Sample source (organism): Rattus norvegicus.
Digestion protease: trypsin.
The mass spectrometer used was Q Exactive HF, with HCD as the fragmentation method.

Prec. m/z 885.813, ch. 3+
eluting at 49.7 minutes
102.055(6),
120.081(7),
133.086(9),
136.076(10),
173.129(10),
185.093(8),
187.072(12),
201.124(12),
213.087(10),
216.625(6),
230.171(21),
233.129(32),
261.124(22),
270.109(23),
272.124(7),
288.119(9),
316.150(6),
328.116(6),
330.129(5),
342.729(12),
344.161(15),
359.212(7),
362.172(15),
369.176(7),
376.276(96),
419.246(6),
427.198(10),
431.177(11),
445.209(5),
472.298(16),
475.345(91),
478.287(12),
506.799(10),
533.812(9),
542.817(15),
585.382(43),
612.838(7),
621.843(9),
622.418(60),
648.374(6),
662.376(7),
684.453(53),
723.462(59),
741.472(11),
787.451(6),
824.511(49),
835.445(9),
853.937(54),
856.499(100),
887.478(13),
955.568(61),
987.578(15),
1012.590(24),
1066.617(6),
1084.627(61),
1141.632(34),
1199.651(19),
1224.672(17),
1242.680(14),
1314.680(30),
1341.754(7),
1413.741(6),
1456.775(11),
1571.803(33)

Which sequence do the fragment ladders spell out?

A neutral mass of 2654.417 Da follows from the precursor at m/z 885.813 with charge 3+.

y series (read from the C-terminus; start 19.018, water plus a proton):
y1 376.276: +357.258 = K(+229.16)
y2 475.345: +99.069 = V
y3 622.418: +147.073 = F
y4 723.462: +101.044 = T
y5 824.511: +101.049 = T
y6 987.578: +163.067 = Y
y7 1084.627: +97.049 = P
y8 1199.651: +115.024 = D
y9 1314.680: +115.029 = D
y10 1413.741: +99.061 = V
From the final y ion to the whole peptide (MH+): 1241.68 = residues left unassigned

b ions, from the N-terminus, starting at a proton (1.007):
b1 359.212: +358.205 = E with the terminal +229.16
b2 472.298: +113.086 = L/I
b3 585.382: +113.084 = L/I
b4 684.453: +99.071 = V
b5 741.472: +57.019 = G
b6 856.499: +115.027 = D
b7 955.568: +99.069 = V
b8 1012.590: +57.022 = G
b9 1141.632: +129.042 = a mass that would fit E
b10 1242.680: +101.048 = T
b11 1341.754: +99.074 = V
b12 1456.775: +115.021 = D
b13 1571.803: +115.028 = D

These singly charged ions give only part of the sequence: (tmt)-ELLVGDVG[129.042]TVDDPYTTFVK(tmt). Each L may be isoleucine.

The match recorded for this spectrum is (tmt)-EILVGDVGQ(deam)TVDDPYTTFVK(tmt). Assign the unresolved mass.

The gap of 129.042 is Q(deam), calculated 129.043.
Calculated mass 2654.410 Da; observed 2654.417 Da.

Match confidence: very strong
What each peak is:
856.499	b6+
376.276	y1+
475.345	y2+
955.568	b7+
1084.627	y7+
622.418	y3+
723.462	y4+
684.453	b4+
824.511	y5+
585.382	b3+
1141.632	b9+
1571.803	b13+
233.129	internal PY-CO
1314.680	y9+
1012.590	b8+
270.109	internal GQ(deam)T-H2O
261.124	internal PY
230.171	cleaved tag
1199.651	y8+
1224.672	b10-H2O+
472.298	b2+
362.172	internal PYT
542.817	y7++
344.161	internal PYT-H2O
987.578	y6+
1242.680	b10+
187.072	internal GQ(deam)
201.124	internal TV
1456.775	b12+
741.472	b5+
431.177	internal TVDD
173.129	internal TV-CO
136.076	immonium Y
213.087	internal DP
533.812	y7-H2O++
288.119	internal GQ(deam)T
185.093	internal DP-CO
120.081	immonium F
359.212	b1+
1341.754	b11+
272.124	internal VGD
102.055	immonium E
328.116	internal DDP
1066.617	y7-H2O+
316.150	internal TVD
1413.741	y10+
330.129	internal VDD